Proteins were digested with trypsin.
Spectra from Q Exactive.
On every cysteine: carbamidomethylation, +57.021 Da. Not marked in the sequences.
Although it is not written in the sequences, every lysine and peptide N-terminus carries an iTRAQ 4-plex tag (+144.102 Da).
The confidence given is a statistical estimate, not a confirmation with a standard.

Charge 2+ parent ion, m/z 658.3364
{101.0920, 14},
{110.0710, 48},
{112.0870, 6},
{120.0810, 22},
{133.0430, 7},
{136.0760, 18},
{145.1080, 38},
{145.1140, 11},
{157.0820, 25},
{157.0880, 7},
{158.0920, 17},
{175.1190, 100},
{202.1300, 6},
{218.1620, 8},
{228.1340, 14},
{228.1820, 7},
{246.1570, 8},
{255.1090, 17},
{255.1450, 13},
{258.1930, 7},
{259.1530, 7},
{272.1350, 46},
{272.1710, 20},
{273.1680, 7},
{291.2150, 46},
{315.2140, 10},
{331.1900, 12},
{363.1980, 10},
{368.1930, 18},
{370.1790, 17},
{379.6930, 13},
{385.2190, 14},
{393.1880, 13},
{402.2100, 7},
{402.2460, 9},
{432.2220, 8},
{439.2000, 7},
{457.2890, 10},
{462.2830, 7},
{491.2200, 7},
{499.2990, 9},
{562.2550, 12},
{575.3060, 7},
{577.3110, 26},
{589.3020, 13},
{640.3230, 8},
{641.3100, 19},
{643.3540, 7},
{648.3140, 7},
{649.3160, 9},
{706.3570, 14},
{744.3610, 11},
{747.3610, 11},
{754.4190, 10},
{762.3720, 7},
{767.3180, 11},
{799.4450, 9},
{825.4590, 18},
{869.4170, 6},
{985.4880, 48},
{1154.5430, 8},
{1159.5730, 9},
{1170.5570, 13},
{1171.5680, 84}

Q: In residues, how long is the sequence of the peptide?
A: 9 amino acid residues.

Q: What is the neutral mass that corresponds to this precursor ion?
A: 1314.658 Da, the result of (m/z minus 1.00728) times 2.

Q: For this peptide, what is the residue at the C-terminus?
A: Arginine, R.

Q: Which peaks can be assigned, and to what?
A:
175.1190 → y(1)
985.4880 → y(8)
110.0710 → immonium H
145.1080 → cleaved tag
825.4590 → y(7)
158.0920 → y(1)-17
331.1900 → b(1)
562.2550 → b(3)
744.3610 → b(5)-18
754.4190 → y(6)
762.3720 → b(5)
133.0430 → immonium C(cam)
491.2200 → b(2)
112.0870 → immonium R-17

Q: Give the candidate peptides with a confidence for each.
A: WCALSHLER
Reliability: 99%

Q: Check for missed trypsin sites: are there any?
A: No missed sites.

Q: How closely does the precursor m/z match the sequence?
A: The calculated m/z comes out at 658.3385, for an error of -3.2 ppm.